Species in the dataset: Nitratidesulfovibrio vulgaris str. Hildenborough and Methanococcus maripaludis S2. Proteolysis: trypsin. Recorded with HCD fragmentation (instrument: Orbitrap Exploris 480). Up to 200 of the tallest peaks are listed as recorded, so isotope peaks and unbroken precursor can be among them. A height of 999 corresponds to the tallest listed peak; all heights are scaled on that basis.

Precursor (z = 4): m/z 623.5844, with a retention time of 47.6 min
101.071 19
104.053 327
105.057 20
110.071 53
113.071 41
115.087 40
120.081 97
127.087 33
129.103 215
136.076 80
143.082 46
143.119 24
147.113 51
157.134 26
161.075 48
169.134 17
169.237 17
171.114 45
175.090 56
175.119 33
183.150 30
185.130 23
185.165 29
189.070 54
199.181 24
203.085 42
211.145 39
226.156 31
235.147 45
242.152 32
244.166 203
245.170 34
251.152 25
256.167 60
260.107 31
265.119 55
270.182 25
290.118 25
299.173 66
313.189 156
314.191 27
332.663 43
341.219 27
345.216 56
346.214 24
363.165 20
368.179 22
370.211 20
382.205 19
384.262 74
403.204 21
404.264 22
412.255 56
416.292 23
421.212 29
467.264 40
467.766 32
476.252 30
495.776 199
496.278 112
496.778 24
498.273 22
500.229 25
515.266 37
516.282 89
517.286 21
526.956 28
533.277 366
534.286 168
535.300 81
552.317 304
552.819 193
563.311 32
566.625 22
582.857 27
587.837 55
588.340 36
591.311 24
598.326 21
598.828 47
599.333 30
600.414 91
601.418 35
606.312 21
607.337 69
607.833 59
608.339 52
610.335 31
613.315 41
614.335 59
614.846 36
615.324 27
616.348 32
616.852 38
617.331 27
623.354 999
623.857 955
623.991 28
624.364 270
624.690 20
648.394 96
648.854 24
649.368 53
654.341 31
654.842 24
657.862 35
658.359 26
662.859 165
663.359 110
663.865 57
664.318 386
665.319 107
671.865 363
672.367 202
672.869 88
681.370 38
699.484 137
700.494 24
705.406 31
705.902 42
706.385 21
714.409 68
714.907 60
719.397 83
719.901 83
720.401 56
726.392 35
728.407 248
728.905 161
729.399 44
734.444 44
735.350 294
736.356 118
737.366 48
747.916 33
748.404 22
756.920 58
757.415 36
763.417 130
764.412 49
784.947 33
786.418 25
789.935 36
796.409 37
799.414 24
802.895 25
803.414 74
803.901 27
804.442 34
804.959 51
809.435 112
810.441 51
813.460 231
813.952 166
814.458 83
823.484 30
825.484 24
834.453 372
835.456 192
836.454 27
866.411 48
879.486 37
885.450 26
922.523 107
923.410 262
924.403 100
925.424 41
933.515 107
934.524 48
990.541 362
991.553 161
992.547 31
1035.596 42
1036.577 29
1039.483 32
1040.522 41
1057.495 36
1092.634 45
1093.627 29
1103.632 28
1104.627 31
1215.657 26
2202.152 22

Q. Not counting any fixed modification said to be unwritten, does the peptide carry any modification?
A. None to report.

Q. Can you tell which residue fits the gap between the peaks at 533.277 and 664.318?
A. A residue mass of 131.040, that of methionine (M), matches the observed gap of 131.041.

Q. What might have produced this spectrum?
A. EYKLPVIHYAQLLGMAMGMTPK
Probability: 0.99

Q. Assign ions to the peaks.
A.
101.071 immonium Q
104.053 immonium M
105.057 immonium M iso1
110.071 immonium H
129.103 y1-H2O
136.076 immonium Y
143.119 internal LG-CO
147.113 y1
161.075 internal GM-CO
171.114 internal LG
175.090 internal MA-CO
183.150 internal LP-CO
189.070 internal GM
203.085 internal MA
211.145 internal LP
226.156 y2-H2O
242.152 internal QL
244.166 y2
245.170 y2 iso1
251.152 internal IH
260.107 internal GMA
265.119 a2
290.118 internal GMT
313.189 internal AQL
314.191 internal AQL iso1
332.663 y6++
345.216 y3
363.165 internal YAQ
368.179 y7++
403.204 b3-H2O
412.255 internal QLLG
421.212 b3
476.252 y4
500.229 internal HYAQ
515.266 y5-H2O
516.282 b4-H2O
517.286 b4-H2O iso1
533.277 y5
563.311 b9-H2O++
598.828 b10-H2O++
599.333 b10-H2O++ iso1
610.335 internal PVIHY
662.859 b11-H2O++
663.359 b11-H2O++ iso1
663.865 b11-H2O++ iso2
664.318 y6
665.319 y6 iso1
671.865 b11++
672.367 b11++ iso1
672.869 b11++ iso2
681.370 internal PVIHYA
719.397 b12-H2O++
719.901 b12-H2O++ iso1
720.401 b12-H2O++ iso2
728.407 b12++
728.905 b12++ iso1
735.350 y7
736.356 y7 iso1
737.366 y7 iso2
784.947 b13++
813.460 b14++
825.484 b7-H2O
923.410 y9

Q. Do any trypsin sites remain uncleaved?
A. 1 (after K3).

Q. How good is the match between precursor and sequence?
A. The error is +9.9 ppm, given a calculated m/z of 623.5782.

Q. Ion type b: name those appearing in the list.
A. b3, b11, b12, b13 and b14.